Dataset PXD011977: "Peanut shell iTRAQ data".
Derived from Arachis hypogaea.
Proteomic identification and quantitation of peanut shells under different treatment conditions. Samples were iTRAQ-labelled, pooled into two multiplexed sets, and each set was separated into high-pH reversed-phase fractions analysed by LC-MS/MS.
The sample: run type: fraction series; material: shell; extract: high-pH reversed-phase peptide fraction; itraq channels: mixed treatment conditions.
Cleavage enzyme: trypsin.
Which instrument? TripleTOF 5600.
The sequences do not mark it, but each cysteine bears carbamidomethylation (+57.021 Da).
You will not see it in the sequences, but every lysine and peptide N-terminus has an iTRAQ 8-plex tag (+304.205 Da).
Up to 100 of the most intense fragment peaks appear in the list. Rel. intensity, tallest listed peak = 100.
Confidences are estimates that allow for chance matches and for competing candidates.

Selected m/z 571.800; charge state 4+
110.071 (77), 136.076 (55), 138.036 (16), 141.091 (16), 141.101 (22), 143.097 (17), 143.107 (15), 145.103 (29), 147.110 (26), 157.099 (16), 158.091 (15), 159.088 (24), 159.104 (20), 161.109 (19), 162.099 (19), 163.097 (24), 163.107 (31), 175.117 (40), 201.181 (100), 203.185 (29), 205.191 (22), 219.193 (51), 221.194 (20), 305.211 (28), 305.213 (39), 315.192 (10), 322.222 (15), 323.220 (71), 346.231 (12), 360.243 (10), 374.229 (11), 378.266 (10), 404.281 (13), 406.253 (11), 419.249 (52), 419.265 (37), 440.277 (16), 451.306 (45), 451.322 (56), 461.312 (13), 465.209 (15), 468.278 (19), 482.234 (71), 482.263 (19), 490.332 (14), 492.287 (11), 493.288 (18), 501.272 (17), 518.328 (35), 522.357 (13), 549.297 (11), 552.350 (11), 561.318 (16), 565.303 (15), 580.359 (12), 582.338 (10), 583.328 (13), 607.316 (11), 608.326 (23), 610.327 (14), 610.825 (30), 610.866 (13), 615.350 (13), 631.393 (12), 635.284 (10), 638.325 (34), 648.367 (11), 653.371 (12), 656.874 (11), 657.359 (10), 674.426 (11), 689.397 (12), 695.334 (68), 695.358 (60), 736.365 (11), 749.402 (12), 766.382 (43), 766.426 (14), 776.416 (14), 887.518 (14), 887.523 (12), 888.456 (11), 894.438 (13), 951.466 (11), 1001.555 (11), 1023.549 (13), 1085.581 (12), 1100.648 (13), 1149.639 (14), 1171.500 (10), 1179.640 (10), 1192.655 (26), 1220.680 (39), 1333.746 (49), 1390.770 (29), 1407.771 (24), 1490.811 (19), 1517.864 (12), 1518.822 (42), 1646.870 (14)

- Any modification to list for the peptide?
  No, none to report.

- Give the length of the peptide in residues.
  21 residues.

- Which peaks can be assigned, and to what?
  y1 (175.117), y4 (482.234), y6 (638.325), y7 (695.358), y8 (766.382), y9 (894.438), y10 (951.466), y15+++ (501.272), b1 (468.278), b9 (1149.639), b10 (1220.680), b10++ (610.825), b11 (1333.746), b12 (1390.770), b13 (1518.822), b15 (1646.870), y1-NH3 (158.091), y4-NH3 (465.209), a1 (440.277), a10 (1192.655), immonium Y (136.076), tag ion (305.211)

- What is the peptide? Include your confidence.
    YGSGGGRPLALGQAGGVGYSR (0.99)

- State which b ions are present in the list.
  b1, b9, b10, b11, b12, b13 and b15.

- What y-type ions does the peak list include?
  y1, y4, y6, y7, y8, y9, y10 and y15.